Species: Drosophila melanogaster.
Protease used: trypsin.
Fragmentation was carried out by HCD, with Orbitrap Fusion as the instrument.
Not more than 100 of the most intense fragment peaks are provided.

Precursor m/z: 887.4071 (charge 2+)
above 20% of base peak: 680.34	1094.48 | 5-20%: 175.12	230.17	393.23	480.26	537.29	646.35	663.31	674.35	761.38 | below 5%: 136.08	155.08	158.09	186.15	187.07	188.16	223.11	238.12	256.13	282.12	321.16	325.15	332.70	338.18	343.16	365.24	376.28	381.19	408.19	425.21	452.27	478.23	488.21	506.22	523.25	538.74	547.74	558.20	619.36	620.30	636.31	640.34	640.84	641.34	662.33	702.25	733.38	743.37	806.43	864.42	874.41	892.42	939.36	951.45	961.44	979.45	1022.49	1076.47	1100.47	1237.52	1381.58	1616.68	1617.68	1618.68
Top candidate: [+229.1629]-YSGHSMSDPGTSYR (prob. 99%)
Monoisotopic mass: 1772.7991 Da; Error: +0.3 ppm; Explained intensity: 84%; Backbone bonds with an ion: 11 of 13; Neutral mass: 1772.800 Da; Residues whose order the peaks leave open: P9-T11
Labelled peaks:
y1 +R 175.12
y2 +Y 338.18
y3 +S 425.21
y6 +PGT 680.34
y10 1100.47
y11 +H 1237.52
y13 +SG 1381.58
b1 +[+229.1629]-Y 393.23
b2 +S 480.26
b3 +G 537.29
b4 +H 674.35
b5 +S 761.38
b6 +M 892.42
b7 +S 979.45
b8 +D 1094.48
b8++ 547.74
y1-NH3 158.09
y2-NH3 321.16
y3-NH3 408.19
y6-H2O 662.33
y6-NH3 663.31
b5-H2O 743.37
b6-H2O 874.41
b7-H2O 961.44
b8-H2O 1076.47
b8-H2O++ 538.74
a1 365.24
a2 452.27
a4 646.35
a5 733.38
a6 864.42
a7 951.45
PG internal 155.08
PGT-H2O internal 238.12
PGT internal 256.13
SGH internal 282.12
PGTS internal 343.16
PGTSY internal 506.22
imm. Y 136.08
whole tag 230.17